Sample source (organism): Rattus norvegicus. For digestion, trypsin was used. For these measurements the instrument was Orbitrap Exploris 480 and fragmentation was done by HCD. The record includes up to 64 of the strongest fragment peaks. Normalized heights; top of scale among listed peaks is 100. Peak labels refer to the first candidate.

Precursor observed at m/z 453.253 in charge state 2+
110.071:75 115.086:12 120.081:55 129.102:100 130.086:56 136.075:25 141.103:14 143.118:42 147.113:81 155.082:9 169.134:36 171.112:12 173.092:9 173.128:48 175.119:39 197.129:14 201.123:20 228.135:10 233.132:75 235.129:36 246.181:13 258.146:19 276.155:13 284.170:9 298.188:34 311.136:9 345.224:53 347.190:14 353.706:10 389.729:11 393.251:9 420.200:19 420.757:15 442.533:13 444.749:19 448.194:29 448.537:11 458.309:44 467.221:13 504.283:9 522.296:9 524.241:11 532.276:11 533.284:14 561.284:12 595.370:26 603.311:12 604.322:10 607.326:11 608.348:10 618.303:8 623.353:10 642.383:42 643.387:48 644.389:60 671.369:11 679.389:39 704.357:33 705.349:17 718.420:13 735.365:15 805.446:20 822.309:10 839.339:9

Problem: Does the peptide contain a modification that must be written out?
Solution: Yes. The peptide carries the following: cyclisation to pyroglutamate on the N-terminus.

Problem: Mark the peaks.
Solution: 175.119 y_1 | 345.224 y_3 | 458.309 y_4 | 595.370 y_5 | 298.188 y_5^2 | 311.136 b_3 | 448.194 b_4 | 561.284 b_5 | 618.303 b_6 | 353.706 y_6-NH3^2 | 155.082 a_2 | 420.200 a_4 | 533.284 a_5 | 110.071 immonium H

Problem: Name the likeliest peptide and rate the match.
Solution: [Gln->pyro-Glu]-QAQHLGLR
ID confidence: 0.99
Also possible: none